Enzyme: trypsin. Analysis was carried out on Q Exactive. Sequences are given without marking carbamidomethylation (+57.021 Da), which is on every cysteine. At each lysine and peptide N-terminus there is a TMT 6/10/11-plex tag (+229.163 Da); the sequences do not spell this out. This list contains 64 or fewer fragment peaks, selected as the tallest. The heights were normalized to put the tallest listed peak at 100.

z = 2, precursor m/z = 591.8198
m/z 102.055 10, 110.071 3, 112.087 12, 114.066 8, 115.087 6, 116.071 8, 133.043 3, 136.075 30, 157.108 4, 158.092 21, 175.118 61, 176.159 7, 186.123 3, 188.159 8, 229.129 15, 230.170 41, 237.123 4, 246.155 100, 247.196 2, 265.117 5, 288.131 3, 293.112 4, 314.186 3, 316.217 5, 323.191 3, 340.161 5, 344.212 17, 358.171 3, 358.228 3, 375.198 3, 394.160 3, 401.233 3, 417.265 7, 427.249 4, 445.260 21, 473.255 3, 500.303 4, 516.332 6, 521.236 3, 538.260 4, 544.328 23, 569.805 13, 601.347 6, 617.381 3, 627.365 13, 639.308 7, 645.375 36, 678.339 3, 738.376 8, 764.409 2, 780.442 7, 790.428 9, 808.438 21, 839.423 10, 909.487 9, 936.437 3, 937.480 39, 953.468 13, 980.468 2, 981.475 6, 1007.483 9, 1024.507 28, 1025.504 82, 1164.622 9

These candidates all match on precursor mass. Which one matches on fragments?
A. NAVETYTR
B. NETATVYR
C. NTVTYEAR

Option C, NTVTYEAR.

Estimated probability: 0.99
Fragment annotation:
102.06 → Imm-E
112.09 → Imm-R-17
136.08 → Imm-Y
157.11 → y1-18
158.09 → y1-17
175.12 → y1
229.13 → y2-17
230.17 → tag ion
237.12 → internal-TY-28
246.16 → y2
265.12 → internal-TY
293.11 → internal-YE
316.22 → a1
344.21 → b1
358.17 → y3-17
375.20 → y3
394.16 → internal-TYE
417.27 → a2
427.25 → b2-18
445.26 → b2
516.33 → a3
521.24 → y4-17
538.26 → y4
544.33 → b3
617.38 → a4
627.37 → b4-18
639.31 → y5
645.38 → b4
738.38 → y6
780.44 → a5
790.43 → b5-18
808.44 → b5
839.42 → y7
909.49 → a6
937.48 → b6